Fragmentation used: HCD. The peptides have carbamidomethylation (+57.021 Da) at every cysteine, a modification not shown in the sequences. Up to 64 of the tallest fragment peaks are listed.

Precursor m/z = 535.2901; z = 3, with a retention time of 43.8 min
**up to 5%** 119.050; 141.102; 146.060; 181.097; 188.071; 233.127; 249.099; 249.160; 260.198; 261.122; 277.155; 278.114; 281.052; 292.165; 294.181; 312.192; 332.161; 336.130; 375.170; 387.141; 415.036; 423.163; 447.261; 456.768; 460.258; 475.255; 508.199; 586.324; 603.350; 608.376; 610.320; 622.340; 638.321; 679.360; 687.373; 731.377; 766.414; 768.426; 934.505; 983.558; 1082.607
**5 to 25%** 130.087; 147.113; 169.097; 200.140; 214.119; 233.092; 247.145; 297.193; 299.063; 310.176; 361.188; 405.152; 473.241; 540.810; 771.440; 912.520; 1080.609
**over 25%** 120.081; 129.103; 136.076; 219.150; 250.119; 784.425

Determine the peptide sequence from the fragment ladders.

The precursor ion at m/z 535.2901 carries charge 3+, so its neutral mass is 1602.848 Da.

Starting from water plus a proton (19.018), the y series reads from the C-terminus:
y1 147.113: +128.095 = K
y2 310.176: +163.063 = Y
y3 473.241: +163.065 = Y
y4 586.324: +113.083 = L/I
y5 687.373: +101.049 = T
y6 784.425: +97.052 = P
y7 912.520: +128.095 = K
y8 983.558: +71.038 = A
y9 1080.609: +97.051 = P
The gap from the last y ion to the whole peptide (MH+) is 523.25, which corresponds to a gap of unknown composition

Starting from a proton (1.007), the b series reads from the N-terminus:
b2 247.145: +246.138 = a gap consistent with F + V
b3 361.188: +114.043 = N

From b 361.188, y 1080.609 and the neutral mass: 163.07 = Y

What the steps support is <246.138>NYPAKPTLYYK; they leave the rest open. Leu and Ile weigh the same, so both are written L.

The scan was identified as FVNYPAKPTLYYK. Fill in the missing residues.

246.138 Da is FV, whose residues add up to 246.137.
The peptide's calculated mass is 1602.845 Da.

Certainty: 0.99
Peak labels: Imm-F = 120.081; a2 = 219.150; y1-H2O = 129.103; internal-NY-CO = 250.119; Imm-Y = 136.076; y6 = 784.425; y9 = 1080.609; b2 = 247.145; internal-PAK = 297.193; y2 = 310.176; y1 = 147.113; y9++ = 540.810; internal-VN = 214.119; y1-NH3 = 130.087; internal-PA = 169.097; b3 = 361.188; y3 = 473.241; internal-AK = 200.140; y7 = 912.520; internal-PA-CO = 141.102; internal-PTLY = 475.255; y8 = 983.558; internal-NY = 278.114; internal-PAKPTL = 608.376; internal-PTL = 312.192; internal-PTL-H2O = 294.181; y6-H2O = 766.414; y5 = 687.373; internal-YPA = 332.161; y10++ = 622.340; internal-PTLYY = 638.321; y4 = 586.324; internal-YP = 261.122; internal-NYP = 375.170; internal-LY = 277.155; y2-H2O = 292.165; internal-YPAK = 460.258; internal-YP-CO = 233.127; y7++ = 456.768; internal-LY-CO = 249.160; y11++ = 679.360